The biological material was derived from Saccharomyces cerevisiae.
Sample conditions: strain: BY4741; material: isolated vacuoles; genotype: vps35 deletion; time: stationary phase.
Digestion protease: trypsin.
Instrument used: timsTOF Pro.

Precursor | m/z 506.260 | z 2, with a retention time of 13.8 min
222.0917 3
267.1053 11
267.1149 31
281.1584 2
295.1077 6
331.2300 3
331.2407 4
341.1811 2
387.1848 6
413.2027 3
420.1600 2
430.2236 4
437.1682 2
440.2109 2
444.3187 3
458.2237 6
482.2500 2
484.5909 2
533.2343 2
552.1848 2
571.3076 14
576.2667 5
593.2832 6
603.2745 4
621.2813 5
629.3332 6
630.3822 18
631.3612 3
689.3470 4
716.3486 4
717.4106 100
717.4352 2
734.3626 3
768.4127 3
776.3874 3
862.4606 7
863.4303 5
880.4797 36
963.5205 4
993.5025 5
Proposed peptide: MYSGELAIK (confidence 0.99)
Calculated monoisotopic mass: 1010.5107 Da
Intensity explained: 63%
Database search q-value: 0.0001
Neutral mass: 1010.505 Da
Marked peaks:
m/z 267.1149: a2
m/z 295.1077: b2
m/z 331.2300: y3
m/z 387.1848: int. SGEL
m/z 437.1682: int. YSGE
m/z 444.3187: y4
m/z 630.3822: y6
m/z 717.4106: y7
m/z 862.4606: y8-H2O
m/z 880.4797: y8